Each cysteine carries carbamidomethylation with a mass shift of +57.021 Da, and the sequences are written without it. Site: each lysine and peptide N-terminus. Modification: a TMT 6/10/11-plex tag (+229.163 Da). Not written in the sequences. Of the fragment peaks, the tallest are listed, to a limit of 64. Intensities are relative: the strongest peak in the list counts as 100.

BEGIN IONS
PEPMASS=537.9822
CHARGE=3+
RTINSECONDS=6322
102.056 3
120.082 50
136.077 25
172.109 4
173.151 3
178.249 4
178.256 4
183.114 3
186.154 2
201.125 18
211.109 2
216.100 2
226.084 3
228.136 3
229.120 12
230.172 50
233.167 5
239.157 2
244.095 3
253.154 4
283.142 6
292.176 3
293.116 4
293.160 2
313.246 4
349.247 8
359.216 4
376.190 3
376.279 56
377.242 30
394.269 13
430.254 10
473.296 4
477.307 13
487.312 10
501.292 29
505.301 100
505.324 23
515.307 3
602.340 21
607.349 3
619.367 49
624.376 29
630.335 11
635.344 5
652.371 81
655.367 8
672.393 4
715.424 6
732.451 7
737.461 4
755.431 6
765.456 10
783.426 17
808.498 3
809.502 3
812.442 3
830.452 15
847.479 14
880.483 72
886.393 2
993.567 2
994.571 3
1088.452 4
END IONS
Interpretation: FQFIDLNEK
ID confidence: 99%
Elemental formula: C70[13C]8H120N14[15N]2O20
Theoretical neutral mass: 1610.9074 Da
Backbone bonds with an ion: 8 of 8
Source protein: Arsenate reductase and related (Dhaf_2937, B8FYN7)
Location: 28-36
Observed mass: 1610.925 Da
What each peak is:
102.056: immonium E
120.082: immonium F
201.125: internal ID-CO
216.100: internal NE-CO
226.084: internal NE-H2O
228.136: internal LN
229.120: internal ID
230.172: intact tag
244.095: internal NE
349.247: a1
376.190: internal FID
376.279: y1
377.242: b1
477.307: a2
487.312: y2-H2O
505.301: b2
505.324: y2
602.340: y3-NH3
619.367: y3
624.376: a3
635.344: b3-NH3
652.371: b3
715.424: y4-NH3
732.451: y4
737.461: a4
765.456: b4
830.452: y5-NH3
847.479: y5
880.483: b5
993.567: b6

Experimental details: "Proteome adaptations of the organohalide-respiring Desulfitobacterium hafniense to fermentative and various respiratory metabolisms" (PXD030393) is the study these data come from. The sample comes from Desulfitobacterium hafniense DCB-2. Enzyme used for proteolysis: trypsin. Fragmentation was carried out by HCD, with Orbitrap Fusion Lumos as the instrument.